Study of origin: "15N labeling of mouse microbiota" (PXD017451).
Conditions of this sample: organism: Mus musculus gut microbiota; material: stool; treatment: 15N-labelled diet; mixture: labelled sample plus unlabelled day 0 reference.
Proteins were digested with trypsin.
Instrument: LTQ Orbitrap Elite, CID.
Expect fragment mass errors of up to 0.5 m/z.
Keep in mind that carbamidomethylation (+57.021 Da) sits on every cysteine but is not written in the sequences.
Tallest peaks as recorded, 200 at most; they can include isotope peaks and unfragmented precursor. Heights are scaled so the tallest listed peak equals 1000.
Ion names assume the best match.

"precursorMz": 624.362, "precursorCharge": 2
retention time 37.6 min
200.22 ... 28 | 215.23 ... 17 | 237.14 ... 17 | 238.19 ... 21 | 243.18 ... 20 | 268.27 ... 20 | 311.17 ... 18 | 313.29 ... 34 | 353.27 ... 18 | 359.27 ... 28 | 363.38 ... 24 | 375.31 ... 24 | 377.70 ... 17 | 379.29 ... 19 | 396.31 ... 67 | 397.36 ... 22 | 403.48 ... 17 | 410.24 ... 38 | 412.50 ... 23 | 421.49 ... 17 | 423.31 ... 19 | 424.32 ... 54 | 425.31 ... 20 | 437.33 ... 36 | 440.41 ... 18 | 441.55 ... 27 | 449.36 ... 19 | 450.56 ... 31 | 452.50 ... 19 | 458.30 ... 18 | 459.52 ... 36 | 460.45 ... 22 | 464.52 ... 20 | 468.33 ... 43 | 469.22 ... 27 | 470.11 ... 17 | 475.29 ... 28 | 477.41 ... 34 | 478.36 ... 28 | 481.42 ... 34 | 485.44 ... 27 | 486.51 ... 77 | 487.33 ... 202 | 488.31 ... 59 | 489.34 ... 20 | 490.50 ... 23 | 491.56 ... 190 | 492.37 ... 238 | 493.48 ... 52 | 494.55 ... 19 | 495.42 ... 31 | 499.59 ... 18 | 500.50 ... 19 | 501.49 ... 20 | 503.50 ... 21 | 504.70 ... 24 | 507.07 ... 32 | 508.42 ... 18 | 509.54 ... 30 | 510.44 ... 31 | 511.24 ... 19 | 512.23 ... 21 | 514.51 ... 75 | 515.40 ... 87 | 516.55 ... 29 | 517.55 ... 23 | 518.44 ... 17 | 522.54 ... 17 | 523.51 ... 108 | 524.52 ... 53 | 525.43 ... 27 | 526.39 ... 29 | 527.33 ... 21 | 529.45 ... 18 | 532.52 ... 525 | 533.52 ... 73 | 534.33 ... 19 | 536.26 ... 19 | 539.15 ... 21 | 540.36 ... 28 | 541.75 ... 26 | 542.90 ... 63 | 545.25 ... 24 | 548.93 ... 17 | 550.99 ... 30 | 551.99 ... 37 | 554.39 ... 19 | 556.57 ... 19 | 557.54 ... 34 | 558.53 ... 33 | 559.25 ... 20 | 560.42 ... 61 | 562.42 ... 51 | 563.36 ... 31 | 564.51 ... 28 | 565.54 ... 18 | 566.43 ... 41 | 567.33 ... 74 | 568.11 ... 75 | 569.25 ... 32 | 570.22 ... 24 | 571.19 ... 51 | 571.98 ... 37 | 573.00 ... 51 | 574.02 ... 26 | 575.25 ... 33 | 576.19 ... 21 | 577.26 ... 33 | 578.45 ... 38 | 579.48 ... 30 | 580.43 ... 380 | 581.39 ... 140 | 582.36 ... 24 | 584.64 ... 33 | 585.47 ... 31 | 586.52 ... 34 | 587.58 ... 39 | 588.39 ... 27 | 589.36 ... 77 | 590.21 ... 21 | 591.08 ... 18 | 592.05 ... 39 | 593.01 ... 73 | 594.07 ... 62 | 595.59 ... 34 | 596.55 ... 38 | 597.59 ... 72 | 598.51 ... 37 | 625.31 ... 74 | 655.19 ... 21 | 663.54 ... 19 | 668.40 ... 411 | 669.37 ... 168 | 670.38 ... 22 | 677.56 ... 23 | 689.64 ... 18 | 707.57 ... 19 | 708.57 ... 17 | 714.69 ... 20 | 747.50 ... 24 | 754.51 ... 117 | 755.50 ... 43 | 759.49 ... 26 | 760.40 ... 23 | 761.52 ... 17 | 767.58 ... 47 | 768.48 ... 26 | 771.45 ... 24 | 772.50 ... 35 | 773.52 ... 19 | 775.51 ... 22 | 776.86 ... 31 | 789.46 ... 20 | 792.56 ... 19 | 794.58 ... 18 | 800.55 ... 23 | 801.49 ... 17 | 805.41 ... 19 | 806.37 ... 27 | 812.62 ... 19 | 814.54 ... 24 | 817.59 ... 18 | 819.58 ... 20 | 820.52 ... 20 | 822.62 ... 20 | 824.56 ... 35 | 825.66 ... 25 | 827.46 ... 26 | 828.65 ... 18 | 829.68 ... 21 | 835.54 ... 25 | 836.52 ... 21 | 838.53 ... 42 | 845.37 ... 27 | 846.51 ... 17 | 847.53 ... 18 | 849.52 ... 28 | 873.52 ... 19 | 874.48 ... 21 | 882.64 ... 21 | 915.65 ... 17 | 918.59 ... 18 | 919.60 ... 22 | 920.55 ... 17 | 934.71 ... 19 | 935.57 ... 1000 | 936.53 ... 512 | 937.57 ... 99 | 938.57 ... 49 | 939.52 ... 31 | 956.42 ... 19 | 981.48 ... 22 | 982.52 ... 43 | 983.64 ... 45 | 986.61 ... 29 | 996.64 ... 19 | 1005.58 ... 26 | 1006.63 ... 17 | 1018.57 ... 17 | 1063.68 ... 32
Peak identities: 424.32 [y4]; 668.40 [y6]; 838.53 [y8]; 935.57 [y9]; 1063.68 [y10]; 532.52 [y10++]; 313.29 [b3]; 410.24 [b4]; 481.42 [b5]; 580.43 [b6]; 677.56 [b7]; 824.56 [b8]; 425.31 [y4 13C]; 581.39 [b6 13C]; 669.37 [y6 13C]; 936.53 [y9 13C]
Best candidate: LAKPAVPFGGKY
Conf.: almost certain, 99%
Close rivals: n/a
Chemical formula: C61H94N14O14
Theoretical neutral mass: 1246.7074 Da
Intensity explained: 36%
Backbone bonds with an ion: 7 of 11
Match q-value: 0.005
Neutral mass: 1246.709 Da
Cleavage: one end was not made by the enzyme
Order not fixed by the main ion series: L1-A2, G9-Y12